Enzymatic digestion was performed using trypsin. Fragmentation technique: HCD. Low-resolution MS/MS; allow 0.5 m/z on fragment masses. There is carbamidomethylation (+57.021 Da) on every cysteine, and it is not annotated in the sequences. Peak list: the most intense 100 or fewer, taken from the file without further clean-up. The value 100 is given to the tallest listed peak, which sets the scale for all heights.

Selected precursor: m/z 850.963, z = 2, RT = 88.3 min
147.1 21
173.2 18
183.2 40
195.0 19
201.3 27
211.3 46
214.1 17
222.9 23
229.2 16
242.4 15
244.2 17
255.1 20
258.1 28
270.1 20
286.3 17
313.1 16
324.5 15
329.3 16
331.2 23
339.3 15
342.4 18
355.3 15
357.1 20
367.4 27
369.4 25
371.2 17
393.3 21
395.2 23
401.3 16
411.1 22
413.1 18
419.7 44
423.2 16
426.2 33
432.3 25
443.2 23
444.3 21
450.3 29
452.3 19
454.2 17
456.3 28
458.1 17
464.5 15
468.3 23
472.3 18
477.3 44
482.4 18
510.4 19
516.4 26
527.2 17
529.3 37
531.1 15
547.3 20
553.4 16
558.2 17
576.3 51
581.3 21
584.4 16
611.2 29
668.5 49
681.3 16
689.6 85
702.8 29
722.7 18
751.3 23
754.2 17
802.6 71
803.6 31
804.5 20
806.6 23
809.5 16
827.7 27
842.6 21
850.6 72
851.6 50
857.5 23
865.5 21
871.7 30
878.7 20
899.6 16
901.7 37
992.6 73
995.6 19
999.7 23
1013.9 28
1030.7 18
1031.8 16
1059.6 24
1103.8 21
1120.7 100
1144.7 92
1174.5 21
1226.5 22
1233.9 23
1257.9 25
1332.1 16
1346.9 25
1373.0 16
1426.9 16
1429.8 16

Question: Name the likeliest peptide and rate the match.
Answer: LSAGDINEVILVGGSTR
Reliability: 99%

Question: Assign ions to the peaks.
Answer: y5 at 477.3, y6 +V at 576.3, y7 +L at 689.6, y8 +I at 802.6, y9 +V at 901.7, y10 +E at 1030.7, y11 +N at 1144.7, y12 +I at 1257.9, y13 +D at 1373.0, y14 +G at 1429.8, b2 +LS at 201.3, b4 +AG at 329.3, b9 at 899.6, b2-H2O at 183.2, b5-H2O at 426.2, b10-NH3 at 995.6, a2 at 173.2, a3 at 244.2, y8 M+1 at 803.6

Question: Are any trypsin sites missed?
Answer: No missed cleavages.

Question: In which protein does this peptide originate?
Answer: Chaperone protein DnaK (dnaK, Q9RY23), residues 323 to 339.

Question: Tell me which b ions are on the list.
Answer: b2, b4 and b9.